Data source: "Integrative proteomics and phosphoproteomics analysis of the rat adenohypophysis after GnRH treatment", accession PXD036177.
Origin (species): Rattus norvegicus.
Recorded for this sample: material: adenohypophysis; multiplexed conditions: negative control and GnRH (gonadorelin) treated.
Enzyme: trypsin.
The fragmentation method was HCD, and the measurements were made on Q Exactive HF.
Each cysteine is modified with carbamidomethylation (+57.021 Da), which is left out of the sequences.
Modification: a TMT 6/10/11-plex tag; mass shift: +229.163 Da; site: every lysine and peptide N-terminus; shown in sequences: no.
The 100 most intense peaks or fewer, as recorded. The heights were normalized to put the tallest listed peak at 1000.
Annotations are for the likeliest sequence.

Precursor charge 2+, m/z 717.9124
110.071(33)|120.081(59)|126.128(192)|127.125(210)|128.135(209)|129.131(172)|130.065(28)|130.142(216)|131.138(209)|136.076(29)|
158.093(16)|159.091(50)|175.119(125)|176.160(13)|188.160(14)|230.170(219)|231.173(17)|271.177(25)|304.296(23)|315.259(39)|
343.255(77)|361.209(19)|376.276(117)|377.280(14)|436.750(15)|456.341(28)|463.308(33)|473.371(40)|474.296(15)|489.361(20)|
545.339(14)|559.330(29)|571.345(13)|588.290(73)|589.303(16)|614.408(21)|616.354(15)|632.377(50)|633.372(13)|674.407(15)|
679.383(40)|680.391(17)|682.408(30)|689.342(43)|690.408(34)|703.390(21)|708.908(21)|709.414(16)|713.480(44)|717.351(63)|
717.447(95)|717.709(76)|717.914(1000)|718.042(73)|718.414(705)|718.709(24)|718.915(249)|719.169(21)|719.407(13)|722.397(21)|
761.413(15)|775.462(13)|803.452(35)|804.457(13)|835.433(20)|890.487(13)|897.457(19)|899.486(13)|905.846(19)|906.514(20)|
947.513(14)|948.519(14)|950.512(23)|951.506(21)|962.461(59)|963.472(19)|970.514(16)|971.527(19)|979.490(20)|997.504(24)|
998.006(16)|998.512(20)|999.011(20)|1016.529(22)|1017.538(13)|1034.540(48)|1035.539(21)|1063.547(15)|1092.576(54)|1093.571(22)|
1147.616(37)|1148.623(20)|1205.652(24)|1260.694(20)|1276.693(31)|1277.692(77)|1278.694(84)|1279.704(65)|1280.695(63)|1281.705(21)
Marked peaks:
175.119 y1+
545.339 y5+
632.377 y6+
761.413 y7+
979.490 y8+
1092.576 y9+
343.255 b1+
456.341 b2+
674.407 b3+
803.452 b4+
890.487 b5+
947.513 b6+
1034.540 b7+
1147.616 b8+
1260.694 b9+
158.093 y1-NH3+
271.177 y2-NH3+
962.461 y8-NH3+
1016.529 b7-H2O+
315.259 a1+
775.462 a4+
708.908 p-H2O++
717.914 p++
159.091 Imm-W
230.170 intact tag
126.128 reporter
127.125 reporter
128.135 reporter
129.131 reporter
130.142 reporter
131.138 reporter
231.173 intact tag iso1
709.414 p-H2O++ iso1
718.414 p++ iso1
718.915 p++ iso2
804.457 b4+ iso1
948.519 b6+ iso1
963.472 y8-NH3+ iso1
1017.538 b7-H2O+ iso1
1035.539 b7+ iso1
1093.571 y9+ iso1
1148.623 b8+ iso1
ID: LLW[Dioxidation]ESGSLLR (strong, 90%)
Mods: dioxidation on W3 | Formula: C62[13C]4H108N15[15N]O19 | Calculated mass: 1433.8081 Da | Mass error: +1.5 ppm | Share of listed intensity explained: 70% | Cleavages seen: 9 of 9 | Source protein: Complement C3 (C3, P01026) | Location: 1311-1320 | Organism: Rattus norvegicus | Precursor neutral mass: 1433.810 Da | Order taken from the database: none